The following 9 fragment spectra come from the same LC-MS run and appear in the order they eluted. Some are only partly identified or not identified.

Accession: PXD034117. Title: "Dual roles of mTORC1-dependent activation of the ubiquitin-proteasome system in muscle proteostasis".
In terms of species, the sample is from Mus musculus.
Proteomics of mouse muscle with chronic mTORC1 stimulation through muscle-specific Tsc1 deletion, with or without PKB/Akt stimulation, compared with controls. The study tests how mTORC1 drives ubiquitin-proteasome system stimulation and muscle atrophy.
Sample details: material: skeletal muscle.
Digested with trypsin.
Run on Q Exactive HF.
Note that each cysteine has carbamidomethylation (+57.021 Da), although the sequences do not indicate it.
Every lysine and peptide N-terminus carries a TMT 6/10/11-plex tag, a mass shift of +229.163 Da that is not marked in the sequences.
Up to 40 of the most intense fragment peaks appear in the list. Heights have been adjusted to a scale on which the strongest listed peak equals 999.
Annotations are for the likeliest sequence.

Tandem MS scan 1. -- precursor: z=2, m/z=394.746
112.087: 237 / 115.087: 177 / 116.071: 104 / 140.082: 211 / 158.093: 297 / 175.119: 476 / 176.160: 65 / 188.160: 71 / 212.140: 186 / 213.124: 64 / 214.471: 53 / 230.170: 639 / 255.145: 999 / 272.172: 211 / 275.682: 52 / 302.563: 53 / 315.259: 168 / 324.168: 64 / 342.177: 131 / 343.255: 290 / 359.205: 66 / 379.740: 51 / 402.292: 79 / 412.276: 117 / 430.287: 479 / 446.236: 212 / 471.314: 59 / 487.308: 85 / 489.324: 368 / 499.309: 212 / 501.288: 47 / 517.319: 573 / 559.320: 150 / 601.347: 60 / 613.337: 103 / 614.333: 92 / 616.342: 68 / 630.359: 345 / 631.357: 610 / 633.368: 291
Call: unidentified

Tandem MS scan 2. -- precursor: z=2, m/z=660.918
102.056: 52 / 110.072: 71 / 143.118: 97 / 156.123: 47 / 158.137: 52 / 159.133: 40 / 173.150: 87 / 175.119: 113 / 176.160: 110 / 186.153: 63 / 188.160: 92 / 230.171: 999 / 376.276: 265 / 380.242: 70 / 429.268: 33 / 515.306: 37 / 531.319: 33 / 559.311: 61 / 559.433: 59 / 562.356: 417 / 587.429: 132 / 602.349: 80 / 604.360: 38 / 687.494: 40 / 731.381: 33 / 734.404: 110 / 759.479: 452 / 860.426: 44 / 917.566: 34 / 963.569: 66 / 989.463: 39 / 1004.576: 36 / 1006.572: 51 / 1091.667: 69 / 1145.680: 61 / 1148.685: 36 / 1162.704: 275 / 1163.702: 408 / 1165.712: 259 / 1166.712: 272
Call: no reliable match

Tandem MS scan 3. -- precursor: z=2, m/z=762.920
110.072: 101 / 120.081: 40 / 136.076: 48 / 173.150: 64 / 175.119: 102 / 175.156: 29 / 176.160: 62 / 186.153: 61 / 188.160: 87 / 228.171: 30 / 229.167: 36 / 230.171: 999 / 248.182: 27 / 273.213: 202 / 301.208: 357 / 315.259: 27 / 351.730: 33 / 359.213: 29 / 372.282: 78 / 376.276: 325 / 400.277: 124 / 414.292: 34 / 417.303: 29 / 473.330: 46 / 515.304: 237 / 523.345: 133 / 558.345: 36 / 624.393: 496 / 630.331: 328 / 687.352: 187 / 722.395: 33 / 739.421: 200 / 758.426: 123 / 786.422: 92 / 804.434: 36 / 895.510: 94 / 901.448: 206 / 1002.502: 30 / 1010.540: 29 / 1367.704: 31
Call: unknown
Several fragments fit a peptide of similar m/z: AVDDGVNTFK (2+, m/z 762.43): 376.276 is y1+, 400.277 is b2+, 515.304 is b3+, 523.345 is y2+, 624.393 is y3+, 630.331 is b4+, 687.352 is b5+, 786.422 is b6+

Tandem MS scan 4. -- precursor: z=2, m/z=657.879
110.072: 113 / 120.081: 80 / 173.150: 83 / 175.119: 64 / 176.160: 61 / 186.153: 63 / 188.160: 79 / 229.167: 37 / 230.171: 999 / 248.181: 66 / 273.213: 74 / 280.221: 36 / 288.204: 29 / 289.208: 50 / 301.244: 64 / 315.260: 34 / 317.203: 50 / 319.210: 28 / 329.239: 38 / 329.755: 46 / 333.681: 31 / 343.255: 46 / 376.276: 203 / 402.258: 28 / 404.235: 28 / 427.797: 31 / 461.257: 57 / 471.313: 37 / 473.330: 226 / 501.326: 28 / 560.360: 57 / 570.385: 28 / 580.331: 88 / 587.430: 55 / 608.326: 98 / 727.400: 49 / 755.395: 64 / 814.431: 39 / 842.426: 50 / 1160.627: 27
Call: unidentified

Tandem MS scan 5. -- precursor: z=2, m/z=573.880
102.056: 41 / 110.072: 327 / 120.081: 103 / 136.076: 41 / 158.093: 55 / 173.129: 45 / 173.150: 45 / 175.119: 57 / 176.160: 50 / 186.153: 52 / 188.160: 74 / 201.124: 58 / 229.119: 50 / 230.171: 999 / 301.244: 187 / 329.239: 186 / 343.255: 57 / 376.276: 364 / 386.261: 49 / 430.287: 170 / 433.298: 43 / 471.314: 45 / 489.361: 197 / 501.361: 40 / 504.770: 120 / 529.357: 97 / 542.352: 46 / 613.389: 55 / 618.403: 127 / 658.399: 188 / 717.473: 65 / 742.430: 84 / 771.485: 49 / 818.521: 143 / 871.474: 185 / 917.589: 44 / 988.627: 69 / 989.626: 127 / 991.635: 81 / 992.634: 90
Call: not identified

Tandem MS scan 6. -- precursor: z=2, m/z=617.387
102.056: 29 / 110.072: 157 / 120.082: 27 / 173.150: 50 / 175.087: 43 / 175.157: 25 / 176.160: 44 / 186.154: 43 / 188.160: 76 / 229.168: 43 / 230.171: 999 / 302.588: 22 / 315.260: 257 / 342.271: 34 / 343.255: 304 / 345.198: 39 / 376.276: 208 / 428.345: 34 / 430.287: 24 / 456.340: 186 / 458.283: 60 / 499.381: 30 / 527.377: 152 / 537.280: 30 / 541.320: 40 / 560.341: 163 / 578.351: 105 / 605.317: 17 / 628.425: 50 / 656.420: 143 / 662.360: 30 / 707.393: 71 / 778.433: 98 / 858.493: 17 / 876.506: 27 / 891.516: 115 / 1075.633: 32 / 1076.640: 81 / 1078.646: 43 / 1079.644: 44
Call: not identified

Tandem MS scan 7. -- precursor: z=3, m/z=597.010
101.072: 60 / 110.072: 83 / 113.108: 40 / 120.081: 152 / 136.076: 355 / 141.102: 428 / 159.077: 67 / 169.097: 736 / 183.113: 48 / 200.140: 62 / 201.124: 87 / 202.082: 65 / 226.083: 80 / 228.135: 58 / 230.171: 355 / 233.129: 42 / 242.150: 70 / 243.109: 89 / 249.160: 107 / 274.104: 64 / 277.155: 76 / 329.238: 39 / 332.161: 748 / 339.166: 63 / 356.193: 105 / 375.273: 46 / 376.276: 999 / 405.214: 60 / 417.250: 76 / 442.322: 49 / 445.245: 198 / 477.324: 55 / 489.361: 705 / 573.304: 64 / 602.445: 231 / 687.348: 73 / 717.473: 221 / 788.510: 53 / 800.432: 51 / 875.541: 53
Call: no confident match

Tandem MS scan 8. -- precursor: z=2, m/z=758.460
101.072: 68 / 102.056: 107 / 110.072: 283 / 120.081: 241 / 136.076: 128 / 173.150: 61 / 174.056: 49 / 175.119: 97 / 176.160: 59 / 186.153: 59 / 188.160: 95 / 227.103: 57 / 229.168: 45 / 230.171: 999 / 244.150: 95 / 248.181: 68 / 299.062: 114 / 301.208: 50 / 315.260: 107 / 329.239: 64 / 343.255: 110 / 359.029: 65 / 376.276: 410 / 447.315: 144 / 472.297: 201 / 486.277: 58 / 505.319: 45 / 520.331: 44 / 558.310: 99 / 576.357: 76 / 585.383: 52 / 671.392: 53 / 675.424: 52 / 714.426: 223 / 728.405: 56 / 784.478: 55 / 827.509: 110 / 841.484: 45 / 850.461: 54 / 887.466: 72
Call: no reliable match

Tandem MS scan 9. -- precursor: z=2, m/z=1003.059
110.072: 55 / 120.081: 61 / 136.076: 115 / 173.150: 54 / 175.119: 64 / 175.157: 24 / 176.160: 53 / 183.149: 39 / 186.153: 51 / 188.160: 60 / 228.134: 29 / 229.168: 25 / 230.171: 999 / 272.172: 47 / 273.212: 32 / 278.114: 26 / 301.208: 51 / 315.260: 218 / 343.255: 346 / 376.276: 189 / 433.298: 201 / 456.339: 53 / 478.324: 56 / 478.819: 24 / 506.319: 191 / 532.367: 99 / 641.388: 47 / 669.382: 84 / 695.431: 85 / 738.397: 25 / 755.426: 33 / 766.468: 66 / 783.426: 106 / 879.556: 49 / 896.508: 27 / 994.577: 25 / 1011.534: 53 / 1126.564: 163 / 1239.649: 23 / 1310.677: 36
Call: none found